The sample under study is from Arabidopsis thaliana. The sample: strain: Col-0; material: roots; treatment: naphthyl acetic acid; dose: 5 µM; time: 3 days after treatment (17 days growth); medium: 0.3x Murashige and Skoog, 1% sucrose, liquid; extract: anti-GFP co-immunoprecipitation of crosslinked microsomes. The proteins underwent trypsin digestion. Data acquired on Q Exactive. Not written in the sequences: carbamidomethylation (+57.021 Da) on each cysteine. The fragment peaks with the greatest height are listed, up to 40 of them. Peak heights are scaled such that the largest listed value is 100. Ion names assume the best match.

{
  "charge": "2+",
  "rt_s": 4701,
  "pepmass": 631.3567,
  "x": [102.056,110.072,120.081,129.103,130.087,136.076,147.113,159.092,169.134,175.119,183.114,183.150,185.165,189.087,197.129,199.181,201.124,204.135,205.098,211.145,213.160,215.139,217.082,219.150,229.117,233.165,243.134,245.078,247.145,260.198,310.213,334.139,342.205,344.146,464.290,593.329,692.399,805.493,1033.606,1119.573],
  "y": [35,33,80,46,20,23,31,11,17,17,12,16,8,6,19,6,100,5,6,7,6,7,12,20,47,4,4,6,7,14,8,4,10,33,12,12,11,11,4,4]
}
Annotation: 147.113 y1 +K, 260.198 y2 +I, 464.290 y4 +GF, 593.329 y5 +E, 692.399 y6 +V, 805.493 y7 +L, 1033.606 y9 +DI, 229.117 b2 +VE, 344.146 b3 +D, 129.103 y1-H2O, 130.087 y1-NH3, 201.124 a2, 185.165 internal-LV-CO, 205.098 internal-GF, 213.160 internal-LV, 217.082 internal-ED-CO, 245.078 internal-ED, 334.139 internal-EGF, 342.205 internal-DIL, 102.056 imm(E), 120.081 imm(F)
Hits:
* VEDILVEGFIK (very strong, 99%)
Elemental formula: C59H96N12O18; Monoisotopic mass: 1260.6966 Da; Precursor error: +1.8 ppm; Explained intensity: 69%; Bond coverage: 8 of 10; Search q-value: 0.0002